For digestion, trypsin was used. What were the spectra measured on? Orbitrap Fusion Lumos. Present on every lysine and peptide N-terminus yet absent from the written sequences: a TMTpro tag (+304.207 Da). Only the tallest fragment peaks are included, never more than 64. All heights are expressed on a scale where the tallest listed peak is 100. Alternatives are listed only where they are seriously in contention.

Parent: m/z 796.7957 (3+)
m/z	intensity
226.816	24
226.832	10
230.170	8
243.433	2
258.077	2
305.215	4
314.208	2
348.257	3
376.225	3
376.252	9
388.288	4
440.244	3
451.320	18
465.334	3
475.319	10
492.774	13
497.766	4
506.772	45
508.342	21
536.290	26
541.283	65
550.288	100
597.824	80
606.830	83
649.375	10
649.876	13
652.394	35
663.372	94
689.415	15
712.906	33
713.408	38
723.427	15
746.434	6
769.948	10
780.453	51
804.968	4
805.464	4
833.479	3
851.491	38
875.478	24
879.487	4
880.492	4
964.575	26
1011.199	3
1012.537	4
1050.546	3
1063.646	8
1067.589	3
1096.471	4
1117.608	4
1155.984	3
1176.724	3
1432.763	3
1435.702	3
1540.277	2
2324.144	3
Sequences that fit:
- AVVN[Deamidated]GEHSLLVLAGAGSGK	0.98
Mods: deamidation on N4 | Theoretical neutral mass: 2387.3670 Da | Explained intensity: 83% | Bond coverage: 16 of 18 | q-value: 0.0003 | Observed mass: 2387.365 Da
Fragment annotation: 305.215 = whole tag, 314.208 = SLL internal, 348.257 = a1, 376.252 = b1, 451.320 = y1, 475.319 = b2, 497.766 = b7-H2O^2+, 506.772 = b7^2+, 508.342 = y2, 541.283 = b8-H2O^2+, 550.288 = b8^2+, 597.824 = b9-H2O^2+, 606.830 = b9^2+, 652.394 = y4, 663.372 = b10^2+, 689.415 = b4, 712.906 = b11^2+, 713.408 = b11^2+ iso1, 723.427 = y5, 746.434 = b5, 780.453 = y6, 804.968 = b13^2+, 805.464 = b13^2+ iso1, 833.479 = b14^2+, 851.491 = y7, 875.478 = b6, 964.575 = y8, 1012.537 = b7, 1063.646 = y9, 1176.724 = y10